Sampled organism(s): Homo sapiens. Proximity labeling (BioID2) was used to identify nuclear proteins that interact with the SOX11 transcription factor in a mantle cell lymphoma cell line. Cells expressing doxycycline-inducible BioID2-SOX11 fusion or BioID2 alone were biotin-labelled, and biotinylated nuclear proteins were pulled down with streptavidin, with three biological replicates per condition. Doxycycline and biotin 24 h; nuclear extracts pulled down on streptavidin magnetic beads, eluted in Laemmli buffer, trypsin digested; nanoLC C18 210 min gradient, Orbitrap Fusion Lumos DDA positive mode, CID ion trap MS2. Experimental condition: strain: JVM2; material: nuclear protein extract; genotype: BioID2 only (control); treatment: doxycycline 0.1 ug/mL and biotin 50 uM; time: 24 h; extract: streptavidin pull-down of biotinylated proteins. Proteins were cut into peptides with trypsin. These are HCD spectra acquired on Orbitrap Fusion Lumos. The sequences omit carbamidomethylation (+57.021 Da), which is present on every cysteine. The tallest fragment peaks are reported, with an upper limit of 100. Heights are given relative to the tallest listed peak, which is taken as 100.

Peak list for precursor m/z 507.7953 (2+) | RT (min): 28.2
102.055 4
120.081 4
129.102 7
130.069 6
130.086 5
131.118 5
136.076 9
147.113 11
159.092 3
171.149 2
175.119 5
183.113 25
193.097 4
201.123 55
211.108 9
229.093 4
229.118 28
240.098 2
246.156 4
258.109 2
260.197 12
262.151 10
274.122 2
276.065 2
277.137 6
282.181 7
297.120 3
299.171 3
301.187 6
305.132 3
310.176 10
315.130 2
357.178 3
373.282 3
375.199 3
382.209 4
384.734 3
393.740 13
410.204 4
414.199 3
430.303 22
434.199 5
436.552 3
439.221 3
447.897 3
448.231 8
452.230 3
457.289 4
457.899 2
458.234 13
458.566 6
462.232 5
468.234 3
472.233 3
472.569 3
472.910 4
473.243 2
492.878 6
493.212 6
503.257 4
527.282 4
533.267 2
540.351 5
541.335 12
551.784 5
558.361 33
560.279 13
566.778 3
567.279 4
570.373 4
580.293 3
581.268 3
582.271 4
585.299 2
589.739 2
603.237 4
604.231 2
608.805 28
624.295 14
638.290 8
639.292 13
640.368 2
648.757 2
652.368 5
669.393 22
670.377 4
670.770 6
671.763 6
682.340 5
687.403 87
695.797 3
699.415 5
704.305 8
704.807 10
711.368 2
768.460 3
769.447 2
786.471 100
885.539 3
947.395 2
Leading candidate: EVVEQGLLK
Estimated confidence: secure, 99%
Modifications: none | Error: +0.3 ppm | Intensity explained: 57% | Bond coverage: 8 of 8 | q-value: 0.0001 | Species: Homo sapiens | Residues the ladder does not order: none
Ion assignments:
- 102.055: a1
- 129.102: y1-H2O
- 130.086: y1-NH3
- 147.113: y1
- 201.123: a2
- 211.108: b2-H2O
- 229.118: b2
- 240.098: EQ-H2O internal
- 258.109: EQ internal
- 260.197: y2
- 297.120: EQG-H2O internal
- 299.171: QGL internal
- 310.176: b3-H2O
- 315.130: EQG internal
- 357.178: VEQ internal
- 373.282: y3
- 384.734: y7-H2O²⁺
- 393.740: y7²⁺
- 414.199: VEQG internal
- 430.303: y4
- 439.221: b4-H2O
- 541.335: y5-NH3
- 558.361: y5
- 567.279: b5-H2O
- 624.295: b6-H2O
- 669.393: y6-H2O
- 670.377: y6-NH3
- 687.403: y6
- 768.460: y7-H2O
- 769.447: y7-NH3
- 786.471: y7
- 885.539: y8